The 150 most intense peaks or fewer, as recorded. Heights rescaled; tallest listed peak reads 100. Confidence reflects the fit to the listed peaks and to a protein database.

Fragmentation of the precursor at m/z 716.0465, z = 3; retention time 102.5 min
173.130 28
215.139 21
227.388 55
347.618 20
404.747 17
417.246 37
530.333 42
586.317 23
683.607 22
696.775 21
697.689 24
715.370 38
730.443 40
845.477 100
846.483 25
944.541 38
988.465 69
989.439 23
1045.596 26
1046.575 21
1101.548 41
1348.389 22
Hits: {"TKEQVESGEITVDSILAQAK": "fairly confident"}
Modifications: none | Formula: C91H156N24O35 | Calculated monoisotopic mass: 2145.1165 Da | Precursor mass error: +0.5 ppm | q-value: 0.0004 | Source protein: Exported hydrophilic protein (SPD_1241, A0A0H2ZQC9) | Position in protein: 69-88 | Precursor neutral mass: 2145.118 Da | Order taken from the database: T1-V5, E6-E9, S14-I15, A17-K20
Marked peaks: internal-IT = 215.139, y4+ = 417.246, y5+ = 530.333, b5+ = 586.317, y7+ = 730.443, y8+ = 845.477, y8+ isotope = 846.483, y9+ = 944.541, b9+ = 988.465, y10+ = 1045.596, b10+ = 1101.548

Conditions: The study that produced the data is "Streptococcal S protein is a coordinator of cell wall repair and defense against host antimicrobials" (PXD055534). Sampled organism(s): Streptococcus pneumoniae D39. Proteins were digested with trypsin. Instrument | Orbitrap Exploris 480.